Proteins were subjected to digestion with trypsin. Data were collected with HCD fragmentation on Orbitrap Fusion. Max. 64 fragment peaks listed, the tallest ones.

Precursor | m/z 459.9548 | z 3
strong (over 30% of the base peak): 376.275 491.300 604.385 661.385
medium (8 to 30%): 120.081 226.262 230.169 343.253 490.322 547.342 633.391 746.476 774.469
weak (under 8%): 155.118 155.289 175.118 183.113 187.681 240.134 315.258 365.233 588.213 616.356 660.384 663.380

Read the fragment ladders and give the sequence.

For precursor m/z 459.9548 and charge 3+: neutral mass 1376.843 Da.

Start at 19.018 (water plus a proton) and follow the y series from the C-terminus:
y1 376.275: +357.257 = K(+229.16)
y2 491.300: +115.025 = D
y3 604.385: +113.085 = L/I
Remaining mass between the last y ion and MH+: 773.46 = a gap that this step does not resolve

The b series goes from the N-terminus, and its starting value is a proton (1.007):
b1 343.253: +342.246 = L/I with the terminal +229.16
b2 490.322: +147.069 = F
b3 547.342: +57.020 = G
b4 661.385: +114.043 = N
b5 774.469: +113.084 = L/I
Whole peptide (MH+, less water) minus the last b ion: 585.37 = a gap that this step does not resolve

Matched to [+229.1629]-LFGNILDK[+229.1629], 1376.843 Da calc. Note that the steps do not separate L from I.

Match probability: 99%
Interpreted peaks: 376.275 -> y1; 491.300 -> y2; 604.385 -> y3; 343.253 -> b1; 490.322 -> b2; 547.342 -> b3; 661.385 -> b4; 774.469 -> b5; 315.258 -> a1; 633.391 -> a4; 746.476 -> a5; 120.081 -> Imm-F; 230.169 -> intact tag